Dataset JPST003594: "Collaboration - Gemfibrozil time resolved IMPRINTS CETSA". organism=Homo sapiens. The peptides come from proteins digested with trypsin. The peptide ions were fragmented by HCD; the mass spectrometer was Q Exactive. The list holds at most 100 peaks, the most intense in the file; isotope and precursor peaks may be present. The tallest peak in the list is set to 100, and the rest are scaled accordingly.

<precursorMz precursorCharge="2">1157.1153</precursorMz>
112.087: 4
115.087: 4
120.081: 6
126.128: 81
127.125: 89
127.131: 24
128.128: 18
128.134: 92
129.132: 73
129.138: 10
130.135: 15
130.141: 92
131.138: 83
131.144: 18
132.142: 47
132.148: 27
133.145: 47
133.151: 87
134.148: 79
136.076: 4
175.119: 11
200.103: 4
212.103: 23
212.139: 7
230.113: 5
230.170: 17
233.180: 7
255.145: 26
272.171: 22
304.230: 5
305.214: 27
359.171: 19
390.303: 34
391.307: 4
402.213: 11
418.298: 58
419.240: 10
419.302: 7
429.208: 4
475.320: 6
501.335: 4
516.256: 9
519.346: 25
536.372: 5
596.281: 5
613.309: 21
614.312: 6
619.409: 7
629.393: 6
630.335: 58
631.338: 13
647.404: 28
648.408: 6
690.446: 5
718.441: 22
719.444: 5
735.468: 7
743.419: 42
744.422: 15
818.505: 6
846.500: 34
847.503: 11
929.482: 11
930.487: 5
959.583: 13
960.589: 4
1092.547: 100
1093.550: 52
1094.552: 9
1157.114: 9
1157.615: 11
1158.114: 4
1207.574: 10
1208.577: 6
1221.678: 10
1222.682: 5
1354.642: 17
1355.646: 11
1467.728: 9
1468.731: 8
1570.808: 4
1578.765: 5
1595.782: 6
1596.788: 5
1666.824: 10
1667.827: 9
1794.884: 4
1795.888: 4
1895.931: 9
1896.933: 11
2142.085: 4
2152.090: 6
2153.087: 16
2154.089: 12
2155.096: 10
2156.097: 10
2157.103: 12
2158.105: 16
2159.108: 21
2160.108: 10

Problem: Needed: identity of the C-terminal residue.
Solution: Residue: arginine (R).

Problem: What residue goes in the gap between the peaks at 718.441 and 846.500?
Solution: For a gap of 128.059, the match is glutamine (Q), with residue mass 128.059.

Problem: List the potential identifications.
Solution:
* (+304.21)-LTQAQIFDYGEIPNFPR (99%)

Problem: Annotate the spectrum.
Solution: imm R-NH3 at 112.087, imm F at 120.081, tag reporter at 126.128, tag reporter at 127.125, tag reporter at 127.131, tag reporter at 128.128, tag reporter at 128.134, tag reporter at 129.132, tag reporter at 129.138, tag reporter at 130.135, tag reporter at 130.141, tag reporter at 131.138, tag reporter at 131.144, tag reporter at 132.142, tag reporter at 132.148, tag reporter at 133.145, tag reporter at 133.151, tag reporter at 134.148, imm Y at 136.076, y1 at 175.119, QA internal at 200.103, PN internal at 212.103, TQ internal at 230.113, y2-NH3 at 255.145, y2 at 272.171, cleaved tag at 305.214, PNF internal at 359.171, a1 at 390.303, a1 13C at 391.307, y3-NH3 at 402.213, b1 at 418.298, y3 at 419.240, b1 13C at 419.302, TQAQ internal at 429.208, b2-H2O at 501.335, y4-NH3 at 516.256, b2 at 519.346, y5-NH3 at 613.309, y5-NH3 13C at 614.312, a3 at 619.409, b3-H2O at 629.393, y5 at 630.335, y5 13C at 631.338, b3 at 647.404, b3 13C at 648.408, a4 at 690.446, b4 at 718.441, b4 13C at 719.444, y6 at 743.419, y6 13C at 744.422, a5 at 818.505, b5 at 846.500, b5 13C at 847.503, y8 at 929.482, y8 13C at 930.487, b6 at 959.583, b6 13C at 960.589, y9 at 1092.547, y9 13C at 1093.550, y9 13C2 at 1094.552, precursor^2 at 1157.114, precursor^2 13C at 1157.615, precursor^2 13C2 at 1158.114, y10 at 1207.574, y10 13C at 1208.577, b8 at 1221.678, b8 13C at 1222.682, y11 at 1354.642, y11 13C at 1355.646, y12 at 1467.728, y12 13C at 1468.731, b11 at 1570.808, y13-NH3 at 1578.765, y13 at 1595.782, y13 13C at 1596.788, y14 at 1666.824, y14 13C at 1667.827, y15 at 1794.884, y15 13C at 1795.888, y16 at 1895.931, y16 13C at 1896.933

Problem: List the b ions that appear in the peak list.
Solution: b1, b2, b3, b4, b5, b6, b8 and b11.